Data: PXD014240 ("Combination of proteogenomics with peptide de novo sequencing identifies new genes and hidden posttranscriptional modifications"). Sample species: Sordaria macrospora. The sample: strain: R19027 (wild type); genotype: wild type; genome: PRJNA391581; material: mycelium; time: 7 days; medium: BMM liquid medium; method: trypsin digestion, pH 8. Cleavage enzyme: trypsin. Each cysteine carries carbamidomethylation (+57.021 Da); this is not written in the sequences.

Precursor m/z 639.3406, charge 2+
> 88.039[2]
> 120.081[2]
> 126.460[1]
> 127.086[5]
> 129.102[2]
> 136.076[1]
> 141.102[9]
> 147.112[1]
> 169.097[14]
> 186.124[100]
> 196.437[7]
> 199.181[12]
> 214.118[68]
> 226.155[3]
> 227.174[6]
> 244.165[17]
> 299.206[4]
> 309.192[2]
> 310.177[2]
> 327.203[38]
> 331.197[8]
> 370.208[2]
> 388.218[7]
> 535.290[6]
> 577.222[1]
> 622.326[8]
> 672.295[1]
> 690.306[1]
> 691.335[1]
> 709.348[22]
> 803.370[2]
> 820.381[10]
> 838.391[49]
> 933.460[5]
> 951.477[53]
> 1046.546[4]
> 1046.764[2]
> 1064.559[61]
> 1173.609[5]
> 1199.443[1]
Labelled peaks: a2 (186.12) | b2 (214.12) | y10 (1064.56) | y9 (951.48) | y8 (838.39) | b3 (327.20) | y7 (709.35) | y2 (244.17) | internal-LI-CO (199.18) | y8-H2O (820.38) | y3 (331.20) | y6 (622.33) | y4 (388.22) | internal-LI (227.17) | y5 (535.29) | y9-H2O (933.46) | a3 (299.21) | y10-H2O (1046.55) | y2-H2O (226.16) | y4-H2O (370.21) | y1-H2O (129.10) | b3-H2O (309.19) | F immonium (120.08) | b3-NH3 (310.18) | y7-H2O (691.34) | y1 (147.11)
Peptide: NVLIESSFGSPK, very high
Mods: none; Elemental formula: C57H92N14O19; Calculated mass: 1276.6663 Da; Error: +0.3 ppm; Explained intensity: 90%; Protein: Heat shock protein 60 (SMACR_02337, A0A8S8ZTK5); Species: Sordaria macrospora; Observed mass: 1276.667 Da; Order not fixed by the main ion series: N1-V2